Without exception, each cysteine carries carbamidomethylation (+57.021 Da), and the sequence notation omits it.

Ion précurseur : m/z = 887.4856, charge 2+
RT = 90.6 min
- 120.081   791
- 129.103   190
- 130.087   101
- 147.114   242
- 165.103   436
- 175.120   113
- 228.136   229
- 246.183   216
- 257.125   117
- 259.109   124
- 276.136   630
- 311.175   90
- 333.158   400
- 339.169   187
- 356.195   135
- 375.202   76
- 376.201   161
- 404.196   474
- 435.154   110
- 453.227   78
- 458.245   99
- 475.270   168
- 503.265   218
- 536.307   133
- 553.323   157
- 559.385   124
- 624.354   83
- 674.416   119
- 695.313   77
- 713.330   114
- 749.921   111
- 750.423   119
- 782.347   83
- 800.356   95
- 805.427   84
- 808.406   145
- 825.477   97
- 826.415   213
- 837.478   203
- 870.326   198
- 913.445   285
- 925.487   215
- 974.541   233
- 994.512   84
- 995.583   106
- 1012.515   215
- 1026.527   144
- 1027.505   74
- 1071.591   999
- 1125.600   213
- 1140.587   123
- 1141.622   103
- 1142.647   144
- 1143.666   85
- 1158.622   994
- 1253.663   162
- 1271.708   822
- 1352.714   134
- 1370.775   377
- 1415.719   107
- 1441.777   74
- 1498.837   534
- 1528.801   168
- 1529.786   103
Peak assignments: 147.114 y1 +K; 246.183 y2 +V; 559.385 y5 +SLL; 674.416 y6 +D; 837.478 y7 +Y; 974.541 y8 +H; 1071.591 y9 +P; 1158.622 y10 +S; 1271.708 y11 +I; 1370.775 y12 +V; 1498.837 y14 +GA; 749.921 y14²⁺; 276.136 b2 +FQ; 333.158 b3 +G; 404.196 b4 +A; 503.265 b5 +V; 1528.801 b14; 129.103 y1-H2O; 130.087 y1-NH3; 259.109 b2-NH3; 805.427 b15-H2O²⁺; 376.201 a4; 475.270 a5; 228.136 internal GAV; 257.125 internal QGA; 356.195 internal QGAV; 713.330 internal PHYDSL; 120.081 F immonium; 750.423 y14²⁺ isotope
Best hit: FQGAVISPHYDSLLVK, 0.99
PTMs: none
Calculated mass: 1772.9461 Da
Backbone bonds with an ion: 12 of 15
Protein match: Pyruvate carboxylase, mitochondrial (PC, P11498)
Protein positions: 413-428
Order not shown by the fragments: F1-Q2, S12-L14

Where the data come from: Organism(s): Homo sapiens. Sample conditions: material: RNA pull-down eluate; treatment: bait: biotinylated sense HILPS RNA. The sample was digested using trypsin. Setup: Q Exactive, HCD.